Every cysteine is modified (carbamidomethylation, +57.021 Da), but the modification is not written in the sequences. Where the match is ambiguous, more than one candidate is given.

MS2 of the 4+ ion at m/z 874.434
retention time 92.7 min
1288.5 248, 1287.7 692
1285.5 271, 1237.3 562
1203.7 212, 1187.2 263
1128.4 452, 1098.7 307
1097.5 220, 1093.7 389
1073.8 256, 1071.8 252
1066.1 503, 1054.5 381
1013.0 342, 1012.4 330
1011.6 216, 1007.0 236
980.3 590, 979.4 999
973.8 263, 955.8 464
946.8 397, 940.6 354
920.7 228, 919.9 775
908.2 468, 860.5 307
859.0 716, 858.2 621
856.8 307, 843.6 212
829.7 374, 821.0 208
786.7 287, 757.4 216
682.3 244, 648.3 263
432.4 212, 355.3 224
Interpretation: LGECVTNFTDTAYIAHLESSVIN[Deamidated]EFHLALTK - 0.80
Neutral mass: 3493.707 Da
Fragment annotation: 432.4 (y4), 682.3 (y6), 829.7 (y7), 1073.8 (y9), 1285.5 (y11), 919.9 (y16^2), 955.8 (y17^2), 1012.4 (y18^2), 1093.7 (y19^2), 1237.3 (y22^2), 1287.7 (y23^2), 859.0 (y23^3), 908.2 (y24^3), 1066.1 (y28^3), 757.4 (b7-NH3)

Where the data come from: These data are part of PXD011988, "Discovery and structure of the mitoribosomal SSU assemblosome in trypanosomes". organism=Trypanosoma brucei brucei TREU927. Sample details: strain: TREU927; material: affinity-purified mitoribosomal small subunit assembly intermediate. The proteins had been digested by trypsin. Acquisition was done on LTQ Orbitrap Elite. Low-resolution MS/MS; allow 0.5 m/z on fragment masses.